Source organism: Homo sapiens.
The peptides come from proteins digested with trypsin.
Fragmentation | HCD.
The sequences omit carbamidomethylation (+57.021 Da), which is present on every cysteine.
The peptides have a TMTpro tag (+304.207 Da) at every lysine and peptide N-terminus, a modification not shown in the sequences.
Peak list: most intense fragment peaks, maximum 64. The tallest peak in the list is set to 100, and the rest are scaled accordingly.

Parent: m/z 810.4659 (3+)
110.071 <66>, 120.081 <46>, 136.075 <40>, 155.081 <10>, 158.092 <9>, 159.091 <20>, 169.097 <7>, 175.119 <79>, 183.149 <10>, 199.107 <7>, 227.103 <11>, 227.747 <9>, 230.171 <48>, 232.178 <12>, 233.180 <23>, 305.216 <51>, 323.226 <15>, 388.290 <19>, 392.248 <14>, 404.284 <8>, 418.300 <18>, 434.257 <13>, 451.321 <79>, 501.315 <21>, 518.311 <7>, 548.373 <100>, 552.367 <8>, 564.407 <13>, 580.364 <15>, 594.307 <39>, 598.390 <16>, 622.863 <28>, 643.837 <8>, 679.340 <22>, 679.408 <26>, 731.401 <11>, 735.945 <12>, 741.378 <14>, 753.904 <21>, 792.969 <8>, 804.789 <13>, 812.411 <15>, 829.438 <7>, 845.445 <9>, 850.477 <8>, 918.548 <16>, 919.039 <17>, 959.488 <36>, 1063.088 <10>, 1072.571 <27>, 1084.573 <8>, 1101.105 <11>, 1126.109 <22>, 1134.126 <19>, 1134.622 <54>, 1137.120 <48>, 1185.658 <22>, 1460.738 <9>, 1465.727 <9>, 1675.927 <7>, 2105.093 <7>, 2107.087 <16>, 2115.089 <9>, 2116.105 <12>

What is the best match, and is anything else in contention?
1) SSDFAKIINNTENLVR, probability 0.90

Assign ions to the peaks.
imm(F) (120.081) | y1-NH3 (158.092) | y1 (175.119) | intact tag (305.216) | b1 (392.248) | y4 (501.315) | b3 (594.307) | b6 2+ (622.863) | b7 2+ (679.408) | y6 (731.401) | b8 2+ (735.945) | b4 (741.378) | b9 2+ (792.969) | prec-NH3 3+ (804.789) | b5 (812.411) | y7 (845.445) | y13 2+ (918.548) | y8 (959.488) | y9 (1072.571) | y10 (1185.658)

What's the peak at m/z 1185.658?
m/z: 1185.658 | Ion: y10 | Description: the last 10 residues (IINNTENLVR), charge 1+